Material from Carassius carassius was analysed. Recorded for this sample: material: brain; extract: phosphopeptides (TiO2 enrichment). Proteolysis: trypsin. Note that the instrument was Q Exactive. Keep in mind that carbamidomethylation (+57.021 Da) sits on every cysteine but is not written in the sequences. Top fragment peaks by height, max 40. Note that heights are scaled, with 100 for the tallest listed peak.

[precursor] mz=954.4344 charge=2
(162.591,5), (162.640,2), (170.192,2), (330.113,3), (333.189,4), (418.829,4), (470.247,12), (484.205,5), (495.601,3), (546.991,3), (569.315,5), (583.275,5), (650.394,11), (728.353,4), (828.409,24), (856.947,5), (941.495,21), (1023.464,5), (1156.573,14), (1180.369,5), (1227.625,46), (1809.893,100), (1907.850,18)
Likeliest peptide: S(+79.97)LDEGVASQLGAMVHGTR, probable
Modified residues: phosphorylation on S1
Cleavages seen: 7 of 17
Residues whose order the peaks leave open: S1-V6, S8-Q9, G11-M13, G16-R18
Fragment ions:
(162.591,5) unassigned, (162.640,2) unassigned, (170.192,2) unassigned, (330.113,3) unassigned, (333.189,4) y3, (418.829,4) unassigned, (470.247,12) y4, (484.205,5) b5-H3PO4, (495.601,3) unassigned, (546.991,3) unassigned, (569.315,5) y5, (583.275,5) b6-H3PO4, (650.394,11) unassigned, (728.353,4) unassigned, (828.409,24) y8, (856.947,5) unassigned, (941.495,21) y9, (1023.464,5) unassigned, (1156.573,14) y11, (1180.369,5) unassigned, (1227.625,46) y12, (1809.893,100) unassigned, (1907.850,18) unassigned